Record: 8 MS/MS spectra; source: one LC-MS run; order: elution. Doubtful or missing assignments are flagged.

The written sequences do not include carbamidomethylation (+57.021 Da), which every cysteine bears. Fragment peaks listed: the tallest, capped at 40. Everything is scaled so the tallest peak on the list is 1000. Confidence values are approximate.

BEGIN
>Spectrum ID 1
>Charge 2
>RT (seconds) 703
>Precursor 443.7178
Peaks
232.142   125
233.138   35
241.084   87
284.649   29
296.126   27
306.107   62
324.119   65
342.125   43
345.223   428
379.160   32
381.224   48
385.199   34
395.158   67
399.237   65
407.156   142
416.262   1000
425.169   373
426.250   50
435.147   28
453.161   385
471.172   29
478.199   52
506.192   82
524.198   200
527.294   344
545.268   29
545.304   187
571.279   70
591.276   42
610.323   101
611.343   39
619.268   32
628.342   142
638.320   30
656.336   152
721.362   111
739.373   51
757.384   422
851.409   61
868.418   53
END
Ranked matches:
#1 EET[Dehydrated]EAIGR (very likely, 90%)
Peak assignments: 232.142 (y(2)); 345.223 (y(3)); 416.262 (y(4)); 545.304 (y(5)); 628.342 (y(6)); 757.384 (y(7)); 342.125 (b(3)); 471.172 (b(4)); 399.237 (y(4)-NH3); 527.294 (y(5)-H2O); 739.373 (y(7)-H2O); 241.084 (b(2)-H2O); 324.119 (b(3)-H2O); 453.161 (b(4)-H2O); 524.198 (b(5)-H2O)

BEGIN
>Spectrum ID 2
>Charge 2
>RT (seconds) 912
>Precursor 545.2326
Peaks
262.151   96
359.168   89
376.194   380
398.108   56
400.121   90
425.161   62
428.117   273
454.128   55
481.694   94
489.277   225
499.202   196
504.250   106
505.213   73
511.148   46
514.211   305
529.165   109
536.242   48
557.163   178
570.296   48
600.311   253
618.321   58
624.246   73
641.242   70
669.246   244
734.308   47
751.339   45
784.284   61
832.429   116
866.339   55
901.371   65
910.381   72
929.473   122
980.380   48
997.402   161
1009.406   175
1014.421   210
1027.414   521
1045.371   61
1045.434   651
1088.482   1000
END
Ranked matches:
#1 STMQELNSR and an aluminium ion in place of three protons (+23.958 Da), position not fixed by the fragments (toss-up, 40%)
#2 anything else (toss-up, 60%)
Peak assignments: 262.151 (y(2)); 376.194 (y(3)); 489.277 (y(4)); 901.371 (y(7)); 359.168 (y(3)-NH3)

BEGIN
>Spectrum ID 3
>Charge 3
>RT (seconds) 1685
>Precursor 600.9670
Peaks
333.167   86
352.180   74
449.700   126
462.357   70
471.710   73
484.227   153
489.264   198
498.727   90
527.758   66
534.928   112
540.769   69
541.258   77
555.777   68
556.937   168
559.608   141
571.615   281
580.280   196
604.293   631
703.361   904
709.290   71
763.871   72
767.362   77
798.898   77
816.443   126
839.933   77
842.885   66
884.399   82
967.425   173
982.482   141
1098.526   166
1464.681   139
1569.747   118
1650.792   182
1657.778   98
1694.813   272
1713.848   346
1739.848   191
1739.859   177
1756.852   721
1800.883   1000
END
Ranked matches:
#1 VSITKDDTTIVDGVGEK with an aluminium ion in place of three protons (+23.958 Da) (unlocalised) (toss-up, 40%)
#2 anything else (toss-up, 60%)
Peak assignments: 489.264 (y(5)); 604.293 (y(6)); 703.361 (y(7)); 352.180 (y(7)++); 816.443 (y(8)); 884.399 (b(8)); 1098.526 (b(10)); 842.885 (y(16)-NH3++); 967.425 (b(9)-H2O); 541.258 (b(10)-NH3++); 1800.883 (parent)

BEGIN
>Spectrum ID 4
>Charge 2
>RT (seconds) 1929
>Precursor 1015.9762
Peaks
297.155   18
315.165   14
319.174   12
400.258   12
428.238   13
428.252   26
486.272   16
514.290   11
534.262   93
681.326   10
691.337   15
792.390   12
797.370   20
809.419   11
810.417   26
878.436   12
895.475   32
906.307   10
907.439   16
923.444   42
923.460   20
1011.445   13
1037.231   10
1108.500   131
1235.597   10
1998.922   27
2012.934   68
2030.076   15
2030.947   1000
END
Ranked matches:
#1 VTNIGGD[Dehydrated]GLNPNTDFSQGSR (long shot, 35%)
#2 anything else (likely, 65%)
Peak assignments: 319.174 (y(3)); 534.262 (y(5)); 681.326 (y(6)); 1011.445 (y(9)); 1108.500 (y(10)); 315.165 (b(3)); 428.252 (b(4)); 809.419 (b(9)); 923.460 (b(10)); 1235.597 (b(13)); 297.155 (b(3)-H2O); 792.390 (b(9)-NH3); 400.258 (a(4)); 2030.947 (parent)

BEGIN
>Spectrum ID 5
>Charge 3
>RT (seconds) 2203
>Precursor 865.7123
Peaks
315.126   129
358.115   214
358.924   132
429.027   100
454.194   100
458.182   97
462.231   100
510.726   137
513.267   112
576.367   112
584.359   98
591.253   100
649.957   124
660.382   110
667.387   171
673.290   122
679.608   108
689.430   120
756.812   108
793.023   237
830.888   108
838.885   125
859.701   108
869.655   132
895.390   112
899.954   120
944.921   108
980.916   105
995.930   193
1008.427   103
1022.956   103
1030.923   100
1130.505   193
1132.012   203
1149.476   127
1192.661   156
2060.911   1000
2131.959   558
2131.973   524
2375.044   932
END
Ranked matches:
#1 GENVINSQFEEDRAAEAEAAQDMA (toss-up, 55%)
#2 anything else (toss-up, 45%)
Peak assignments: 513.267 (b(5)); 830.888 (b(15)++); 895.390 (b(16)++); 2060.911 (b(19)); 2131.959 (b(20)); 1130.505 (b(21)++); 2375.044 (b(22)); 859.701 (parent-H2O+++)

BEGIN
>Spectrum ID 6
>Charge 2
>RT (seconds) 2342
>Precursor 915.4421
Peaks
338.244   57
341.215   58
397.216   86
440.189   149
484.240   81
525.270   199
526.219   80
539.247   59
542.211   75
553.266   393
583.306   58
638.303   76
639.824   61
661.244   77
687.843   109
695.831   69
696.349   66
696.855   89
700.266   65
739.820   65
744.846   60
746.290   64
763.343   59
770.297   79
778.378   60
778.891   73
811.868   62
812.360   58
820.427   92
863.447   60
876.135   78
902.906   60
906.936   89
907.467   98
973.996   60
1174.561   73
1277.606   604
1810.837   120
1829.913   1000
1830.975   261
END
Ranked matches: none found

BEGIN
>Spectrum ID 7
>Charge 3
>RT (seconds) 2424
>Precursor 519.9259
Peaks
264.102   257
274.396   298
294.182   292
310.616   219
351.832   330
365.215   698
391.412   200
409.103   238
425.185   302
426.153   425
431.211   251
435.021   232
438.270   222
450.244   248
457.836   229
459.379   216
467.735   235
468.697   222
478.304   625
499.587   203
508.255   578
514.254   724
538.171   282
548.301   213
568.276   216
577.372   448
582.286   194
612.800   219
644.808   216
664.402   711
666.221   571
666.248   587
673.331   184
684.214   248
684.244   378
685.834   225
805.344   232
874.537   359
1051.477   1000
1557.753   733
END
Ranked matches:
#1 KASDEEPLSVLAFK and an aluminium ion in place of three protons (+23.958 Da), position not fixed by the fragments (very likely, 90%)
Peak assignments: 294.182 (y(2)); 365.215 (y(3)); 478.304 (y(4)); 577.372 (y(5)); 664.402 (y(6)); 874.537 (y(8)); 426.153 (b(4)); 684.244 (b(6)); 538.171 (b(5)-NH3); 666.221 (b(6)-H2O); 514.254 (parent-NH3+++)

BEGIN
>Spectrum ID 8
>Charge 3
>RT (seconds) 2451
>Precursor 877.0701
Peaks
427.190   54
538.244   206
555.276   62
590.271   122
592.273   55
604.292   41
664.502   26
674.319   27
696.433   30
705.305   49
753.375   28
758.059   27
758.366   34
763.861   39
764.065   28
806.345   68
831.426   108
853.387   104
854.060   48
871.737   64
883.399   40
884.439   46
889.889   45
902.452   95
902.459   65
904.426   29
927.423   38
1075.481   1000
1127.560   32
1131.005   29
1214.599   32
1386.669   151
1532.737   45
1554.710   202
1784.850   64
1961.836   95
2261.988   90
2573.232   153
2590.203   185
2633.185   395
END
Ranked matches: unassigned

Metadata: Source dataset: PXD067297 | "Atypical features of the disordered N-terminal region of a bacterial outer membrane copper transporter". Material from Caulobacter vibrioides NA1000 was analysed. Sample details: strain: NA1000; medium: PYE. Peptides were produced with trypsin as the protease. The instrument was timsTOF Pro.